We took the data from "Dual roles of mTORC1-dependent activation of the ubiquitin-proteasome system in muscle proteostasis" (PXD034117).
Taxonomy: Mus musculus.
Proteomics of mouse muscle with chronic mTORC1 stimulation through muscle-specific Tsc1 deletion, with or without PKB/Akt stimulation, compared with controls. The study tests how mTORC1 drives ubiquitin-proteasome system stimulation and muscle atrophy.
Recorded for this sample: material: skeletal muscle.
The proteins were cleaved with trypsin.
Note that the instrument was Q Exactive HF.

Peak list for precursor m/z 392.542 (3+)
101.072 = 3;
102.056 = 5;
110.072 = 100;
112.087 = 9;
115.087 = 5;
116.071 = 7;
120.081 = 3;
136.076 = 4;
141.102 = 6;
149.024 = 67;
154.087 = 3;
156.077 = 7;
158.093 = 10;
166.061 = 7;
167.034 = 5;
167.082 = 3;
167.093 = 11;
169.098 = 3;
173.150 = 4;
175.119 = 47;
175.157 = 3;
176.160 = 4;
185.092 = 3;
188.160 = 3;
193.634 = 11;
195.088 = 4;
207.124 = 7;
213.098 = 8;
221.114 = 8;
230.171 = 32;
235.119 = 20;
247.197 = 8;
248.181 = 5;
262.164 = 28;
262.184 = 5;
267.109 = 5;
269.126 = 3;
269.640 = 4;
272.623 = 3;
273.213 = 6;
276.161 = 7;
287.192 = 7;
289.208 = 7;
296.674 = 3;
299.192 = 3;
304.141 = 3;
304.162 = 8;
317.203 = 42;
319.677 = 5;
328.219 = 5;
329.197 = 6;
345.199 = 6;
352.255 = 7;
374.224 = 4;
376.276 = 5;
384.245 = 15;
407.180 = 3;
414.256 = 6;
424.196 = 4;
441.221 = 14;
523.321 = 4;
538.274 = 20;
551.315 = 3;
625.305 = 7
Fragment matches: 102.056 = E immonium; 110.072 = H immonium; 112.087 = R-NH3 immonium; 158.093 = y1-NH3; 167.082 = int. SP-H2O; 175.119 = y1; 185.092 = int. SP; 207.124 = int. PH-CO; 221.114 = y3 2+; 230.171 = cleaved tag; 235.119 = int. PH; 267.109 = int. HE; 269.640 = y4 2+; 276.161 = b3 2+; 289.208 = a1; 304.162 = y2; 317.203 = b1; 319.677 = b4 2+; 414.256 = b2; 424.196 = y3-NH3; 441.221 = y3; 523.321 = a3; 538.274 = y4; 551.315 = b3; 625.305 = y5
Shortlist:
- (+229.16)-SPHSPHER 0.99
Modifications: a TMT 6/10/11-plex tag on the N-terminus
Monoisotopic mass: 1174.6046 Da
Share of listed intensity explained: 57%
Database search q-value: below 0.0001
Source protein: Prolyl 3-hydroxylase 3 (P3h3, Q8CG70)
Protein positions: 498-505
Order not fixed by the main ion series: none